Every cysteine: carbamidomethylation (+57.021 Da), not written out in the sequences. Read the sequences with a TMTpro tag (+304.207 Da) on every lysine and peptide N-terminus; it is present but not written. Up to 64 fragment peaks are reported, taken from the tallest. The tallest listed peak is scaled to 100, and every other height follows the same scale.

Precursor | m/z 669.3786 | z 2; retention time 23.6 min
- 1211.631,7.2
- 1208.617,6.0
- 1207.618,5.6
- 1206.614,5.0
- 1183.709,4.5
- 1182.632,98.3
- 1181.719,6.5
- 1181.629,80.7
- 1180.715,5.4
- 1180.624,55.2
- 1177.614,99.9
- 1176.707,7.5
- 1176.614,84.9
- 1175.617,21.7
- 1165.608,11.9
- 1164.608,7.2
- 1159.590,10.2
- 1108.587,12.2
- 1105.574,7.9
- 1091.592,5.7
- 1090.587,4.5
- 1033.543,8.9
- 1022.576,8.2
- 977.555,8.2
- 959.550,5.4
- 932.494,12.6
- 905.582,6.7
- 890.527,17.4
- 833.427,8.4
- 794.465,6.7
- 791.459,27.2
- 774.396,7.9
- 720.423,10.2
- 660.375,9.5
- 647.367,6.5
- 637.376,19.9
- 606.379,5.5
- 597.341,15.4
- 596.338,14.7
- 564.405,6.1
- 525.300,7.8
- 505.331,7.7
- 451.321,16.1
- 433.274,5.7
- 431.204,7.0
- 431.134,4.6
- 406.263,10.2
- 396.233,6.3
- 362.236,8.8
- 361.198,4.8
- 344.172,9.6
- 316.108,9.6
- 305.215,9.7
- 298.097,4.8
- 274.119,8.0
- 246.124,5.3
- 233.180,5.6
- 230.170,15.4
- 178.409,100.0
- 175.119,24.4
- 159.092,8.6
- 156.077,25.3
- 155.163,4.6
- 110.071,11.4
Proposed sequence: TVTNAVSWR
Confidence: secure
Modified residues: only the fixed ones | Theoretical neutral mass: 1336.7424 Da | Mass error: +0.2 ppm | Cleavages seen: 8 of 8 | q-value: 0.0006 | Specificity: one end was not made by the enzyme
Peak assignments: 159.092 immonium W | 175.119 y1 | 305.215 intact tag | 344.172 y2-NH3 | 361.198 y2 | 406.263 b1 | 431.204 y3-NH3 | 505.331 b2 | 606.379 b3 | 660.375 prec-H2O²⁺ | 720.423 b4 | 791.459 b5 | 833.427 y7 | 890.527 b6 | 932.494 y8 | 959.550 b7-H2O | 977.555 b7

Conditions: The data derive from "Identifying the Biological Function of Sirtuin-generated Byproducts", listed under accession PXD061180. Species: Homo sapiens. The sample was digested using trypsin. Recorded with HCD fragmentation (instrument: Orbitrap Fusion Lumos).